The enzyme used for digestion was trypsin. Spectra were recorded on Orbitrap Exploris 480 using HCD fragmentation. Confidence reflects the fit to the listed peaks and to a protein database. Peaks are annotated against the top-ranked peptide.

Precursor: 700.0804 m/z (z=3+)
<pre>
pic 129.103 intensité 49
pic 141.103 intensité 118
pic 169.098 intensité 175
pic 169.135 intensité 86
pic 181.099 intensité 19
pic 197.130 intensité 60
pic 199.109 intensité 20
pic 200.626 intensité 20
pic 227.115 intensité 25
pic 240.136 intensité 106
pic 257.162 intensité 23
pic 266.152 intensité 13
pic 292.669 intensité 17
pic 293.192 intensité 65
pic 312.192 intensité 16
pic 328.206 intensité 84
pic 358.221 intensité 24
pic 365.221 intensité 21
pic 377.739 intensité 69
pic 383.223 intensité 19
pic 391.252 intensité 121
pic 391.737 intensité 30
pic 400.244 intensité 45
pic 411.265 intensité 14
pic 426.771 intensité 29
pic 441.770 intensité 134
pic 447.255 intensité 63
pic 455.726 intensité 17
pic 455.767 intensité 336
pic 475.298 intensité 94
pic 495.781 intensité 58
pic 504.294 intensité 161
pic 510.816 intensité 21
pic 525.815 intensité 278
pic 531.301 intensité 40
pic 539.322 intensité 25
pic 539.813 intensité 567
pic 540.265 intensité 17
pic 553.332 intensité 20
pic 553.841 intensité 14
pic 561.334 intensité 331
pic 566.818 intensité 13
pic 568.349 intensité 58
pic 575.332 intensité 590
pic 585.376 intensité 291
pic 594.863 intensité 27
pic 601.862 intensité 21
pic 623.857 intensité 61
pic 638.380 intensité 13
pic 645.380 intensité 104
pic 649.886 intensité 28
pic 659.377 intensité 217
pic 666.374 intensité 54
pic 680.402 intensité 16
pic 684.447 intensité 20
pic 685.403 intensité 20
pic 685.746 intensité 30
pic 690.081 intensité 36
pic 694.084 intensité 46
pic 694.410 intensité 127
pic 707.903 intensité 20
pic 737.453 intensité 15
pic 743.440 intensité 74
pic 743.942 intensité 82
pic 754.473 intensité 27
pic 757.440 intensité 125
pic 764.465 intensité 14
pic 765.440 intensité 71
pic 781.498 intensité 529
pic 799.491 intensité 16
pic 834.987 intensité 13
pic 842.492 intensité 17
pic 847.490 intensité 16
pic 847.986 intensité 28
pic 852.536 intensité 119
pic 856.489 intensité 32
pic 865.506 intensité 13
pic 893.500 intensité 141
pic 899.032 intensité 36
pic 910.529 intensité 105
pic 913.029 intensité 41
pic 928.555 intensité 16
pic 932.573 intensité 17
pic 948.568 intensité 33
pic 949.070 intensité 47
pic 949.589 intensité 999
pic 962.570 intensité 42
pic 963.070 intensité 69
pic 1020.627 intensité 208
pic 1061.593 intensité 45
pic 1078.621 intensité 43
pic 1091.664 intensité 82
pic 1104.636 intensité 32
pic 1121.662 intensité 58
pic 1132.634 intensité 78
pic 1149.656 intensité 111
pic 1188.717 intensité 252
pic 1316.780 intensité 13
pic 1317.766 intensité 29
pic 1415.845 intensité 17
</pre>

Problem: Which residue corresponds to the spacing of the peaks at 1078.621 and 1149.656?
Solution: Peak-to-peak difference 71.035; matches alanine (A), residue mass 71.037.

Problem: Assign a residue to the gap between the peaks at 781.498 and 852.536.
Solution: Difference 71.038, in line with alanine (A) (residue mass 71.037).

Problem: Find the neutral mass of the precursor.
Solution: 2097.219 Da, from (m/z − 1.00728) × 3.

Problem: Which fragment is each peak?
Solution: y5 585.376 | y5^2+ 293.192 | y6 684.447 | y7 781.498 | y7^2+ 391.252 | y8 852.536 | y8^2+ 426.771 | y9 949.589 | y9^2+ 475.298 | y10 1020.627 | y10^2+ 510.816 | y11 1091.664 | y12 1188.717 | y12^2+ 594.863 | y13 1316.780 | y14 1415.845 | b3 400.244 | b3^2+ 200.626 | b5^2+ 292.669 | b7^2+ 391.737 | b8 910.529 | b8^2+ 455.767 | b9^2+ 504.294 | b10 1078.621 | b10^2+ 539.813 | b11 1149.656 | b11^2+ 575.332 | b12^2+ 623.857 | b13^2+ 659.377 | b14^2+ 707.903 | b15^2+ 757.440 | b17^2+ 856.489 | b18^2+ 913.029 | b19^2+ 962.570 | y2-NH3 257.162 | y5-NH3 568.349 | y13-H2O^2+ 649.886 | b2-NH3 227.115 | b6-NH3 666.374 | b7-NH3 765.440 | b7-NH3^2+ 383.223 | b8-NH3 893.500 | b8-NH3^2+ 447.255 | b9-NH3^2+ 495.781 | b10-NH3 1061.593 | b10-NH3^2+ 531.301 | b11-NH3 1132.634 | b11-NH3^2+ 566.818 | b17-H2O^2+ 847.490 | a11 1121.662 | precursor-H2O^3+ 694.084 | precursor-NH3^3+ 694.410 | internal PA-CO 141.103 | internal PA 169.098 | internal PV-CO 169.135 | internal PT-H2O 181.099 | internal PV 197.130 | internal PT 199.109 | internal PAA 240.136 | internal PAP 266.152 | internal PTI 312.192 | internal PAPV 365.221 | internal VPTI 411.265 | b17-H2O^2+ isotope 847.986 | b19^2+ isotope 963.070

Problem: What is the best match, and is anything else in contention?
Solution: SRRPSVVQPAAPAPVPTIVR, probability 0.99

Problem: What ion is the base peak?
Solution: The identity of the m/z 949.589 peak is y9: the last 9 residues (PAPVPTIVR), charge 1+.

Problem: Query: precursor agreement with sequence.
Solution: We calculate m/z 700.0796, so the error is +1.1 ppm.